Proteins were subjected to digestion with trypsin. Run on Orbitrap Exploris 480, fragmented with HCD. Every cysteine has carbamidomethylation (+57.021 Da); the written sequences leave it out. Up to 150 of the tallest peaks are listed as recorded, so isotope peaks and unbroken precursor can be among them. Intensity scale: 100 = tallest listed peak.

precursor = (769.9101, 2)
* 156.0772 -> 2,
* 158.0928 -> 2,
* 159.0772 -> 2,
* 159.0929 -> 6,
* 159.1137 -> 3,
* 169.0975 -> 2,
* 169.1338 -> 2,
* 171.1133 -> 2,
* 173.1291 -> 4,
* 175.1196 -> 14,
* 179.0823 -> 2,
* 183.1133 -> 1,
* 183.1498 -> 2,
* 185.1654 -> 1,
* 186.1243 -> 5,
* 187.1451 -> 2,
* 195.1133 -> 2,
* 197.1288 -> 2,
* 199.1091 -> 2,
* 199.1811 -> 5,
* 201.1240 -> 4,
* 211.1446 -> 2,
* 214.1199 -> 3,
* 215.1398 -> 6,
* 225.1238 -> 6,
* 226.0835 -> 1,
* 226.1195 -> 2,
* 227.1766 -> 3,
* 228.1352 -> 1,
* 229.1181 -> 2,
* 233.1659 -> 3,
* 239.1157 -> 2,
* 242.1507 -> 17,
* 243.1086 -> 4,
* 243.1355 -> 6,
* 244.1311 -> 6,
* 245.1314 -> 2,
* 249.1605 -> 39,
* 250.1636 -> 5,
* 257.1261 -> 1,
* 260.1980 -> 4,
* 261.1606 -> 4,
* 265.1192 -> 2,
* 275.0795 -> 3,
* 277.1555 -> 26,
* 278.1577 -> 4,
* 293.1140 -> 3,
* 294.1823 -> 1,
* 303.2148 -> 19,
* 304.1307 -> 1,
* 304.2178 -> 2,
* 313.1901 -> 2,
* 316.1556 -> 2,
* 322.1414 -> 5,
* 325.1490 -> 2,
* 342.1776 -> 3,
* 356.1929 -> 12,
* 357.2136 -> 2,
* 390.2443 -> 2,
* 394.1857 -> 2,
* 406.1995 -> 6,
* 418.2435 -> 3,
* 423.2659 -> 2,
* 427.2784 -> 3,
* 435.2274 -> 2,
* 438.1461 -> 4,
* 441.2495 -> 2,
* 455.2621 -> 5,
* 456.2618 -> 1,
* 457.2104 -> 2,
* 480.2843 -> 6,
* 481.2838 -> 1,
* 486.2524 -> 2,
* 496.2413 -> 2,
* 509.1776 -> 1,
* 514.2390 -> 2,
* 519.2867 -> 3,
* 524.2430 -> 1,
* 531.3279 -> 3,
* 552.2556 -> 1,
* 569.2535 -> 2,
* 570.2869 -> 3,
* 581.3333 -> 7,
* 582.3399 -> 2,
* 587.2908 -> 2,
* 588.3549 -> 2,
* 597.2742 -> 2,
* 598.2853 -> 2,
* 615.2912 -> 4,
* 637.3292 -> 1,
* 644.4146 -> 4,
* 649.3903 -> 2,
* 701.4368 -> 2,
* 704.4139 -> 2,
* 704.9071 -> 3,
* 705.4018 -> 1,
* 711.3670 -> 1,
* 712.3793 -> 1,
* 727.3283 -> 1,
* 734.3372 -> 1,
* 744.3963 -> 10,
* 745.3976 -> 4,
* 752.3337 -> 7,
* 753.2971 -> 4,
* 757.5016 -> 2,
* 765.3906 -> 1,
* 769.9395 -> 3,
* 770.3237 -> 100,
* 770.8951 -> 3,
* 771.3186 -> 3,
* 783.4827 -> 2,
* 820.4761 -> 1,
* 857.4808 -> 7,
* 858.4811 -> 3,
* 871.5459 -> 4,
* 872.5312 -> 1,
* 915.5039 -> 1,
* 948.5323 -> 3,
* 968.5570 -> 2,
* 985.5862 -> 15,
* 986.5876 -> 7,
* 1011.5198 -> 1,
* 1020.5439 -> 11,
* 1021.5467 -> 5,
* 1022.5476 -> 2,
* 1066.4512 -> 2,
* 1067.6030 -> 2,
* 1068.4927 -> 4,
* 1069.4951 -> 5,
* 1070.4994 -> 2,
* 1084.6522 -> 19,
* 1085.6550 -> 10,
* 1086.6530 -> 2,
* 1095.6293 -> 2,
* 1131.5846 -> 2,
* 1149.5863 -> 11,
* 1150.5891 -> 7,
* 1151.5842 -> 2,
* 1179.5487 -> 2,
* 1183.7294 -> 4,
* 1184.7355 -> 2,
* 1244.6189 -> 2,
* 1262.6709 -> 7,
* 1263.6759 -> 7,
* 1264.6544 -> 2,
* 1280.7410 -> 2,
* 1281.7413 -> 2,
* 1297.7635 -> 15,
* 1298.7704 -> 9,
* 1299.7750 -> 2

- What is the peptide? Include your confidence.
  1. YLIEYLYTGYLK: 0.99

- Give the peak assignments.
  249.16 is a2, 250.16 is a2 isotope, 260.20 is y2, 277.16 is b2, 278.16 is b2 isotope, 304.13 is int YTG-H2O, 322.14 is int YTG, 390.24 is b3, 406.20 is int IEY, 423.27 is y3, 435.23 is int LYTG, 480.28 is y4, 481.28 is y4 isotope, 519.29 is b4, 581.33 is y5, 582.34 is y5 isotope, 744.40 is y6, 745.40 is y6 isotope, 857.48 is y7, 858.48 is y7 isotope, 1020.54 is y8, 1021.55 is y8 isotope, 1022.55 is y8 2nd isotope, 1131.58 is y9-H2O, 1149.59 is y9, 1150.59 is y9 isotope, 1151.58 is y9 2nd isotope, 1262.67 is y10, 1263.68 is y10 isotope

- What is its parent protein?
  BTB domain-containing protein (101745828, A0A8R1WIX2), residues 256 to 267.

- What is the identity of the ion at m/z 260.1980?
  That peak, m/z 260.1980, is y2: the last 2 residues (LK), charge 1+.

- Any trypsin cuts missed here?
  It has none.

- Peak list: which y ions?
  y2, y3, y4, y5, y6, y7, y8, y9 and y10.